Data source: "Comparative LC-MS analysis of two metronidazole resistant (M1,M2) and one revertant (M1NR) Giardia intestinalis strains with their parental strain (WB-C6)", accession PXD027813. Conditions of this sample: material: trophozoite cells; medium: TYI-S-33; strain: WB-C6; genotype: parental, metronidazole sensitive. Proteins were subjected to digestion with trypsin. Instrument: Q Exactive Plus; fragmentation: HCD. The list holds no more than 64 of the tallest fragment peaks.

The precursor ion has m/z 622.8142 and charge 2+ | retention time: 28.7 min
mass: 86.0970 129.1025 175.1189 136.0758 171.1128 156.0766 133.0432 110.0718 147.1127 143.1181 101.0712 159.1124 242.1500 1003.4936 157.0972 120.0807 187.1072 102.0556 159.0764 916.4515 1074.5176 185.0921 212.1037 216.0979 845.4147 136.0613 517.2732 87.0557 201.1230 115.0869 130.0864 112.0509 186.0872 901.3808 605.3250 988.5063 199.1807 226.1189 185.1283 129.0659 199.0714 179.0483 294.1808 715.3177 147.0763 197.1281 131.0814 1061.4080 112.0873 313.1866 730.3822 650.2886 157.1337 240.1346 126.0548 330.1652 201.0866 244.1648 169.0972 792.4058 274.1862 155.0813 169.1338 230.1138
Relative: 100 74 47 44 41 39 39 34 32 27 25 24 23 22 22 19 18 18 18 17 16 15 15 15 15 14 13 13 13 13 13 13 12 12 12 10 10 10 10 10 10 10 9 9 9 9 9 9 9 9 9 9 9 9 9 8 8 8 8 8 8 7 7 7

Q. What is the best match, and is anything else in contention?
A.
1. VAASADNVDQVR	0.99

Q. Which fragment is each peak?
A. 175.1189 [y1]; 171.1128 [b2]; 143.1181 [a2]; 101.0712 [immonium Q]; 242.1500 [b3]; 1003.4936 [y9]; 916.4515 [y8]; 1074.5176 [y10]; 212.1037 [int. AAS-H2O]; 845.4147 [y7]; 517.2732 [y4]; 87.0557 [immonium N]; 112.0873 [immonium R-NH3]; 730.3822 [y6]; 274.1862 [y2]; 230.1138 [int. AAS]

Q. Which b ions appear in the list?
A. b2 and b3.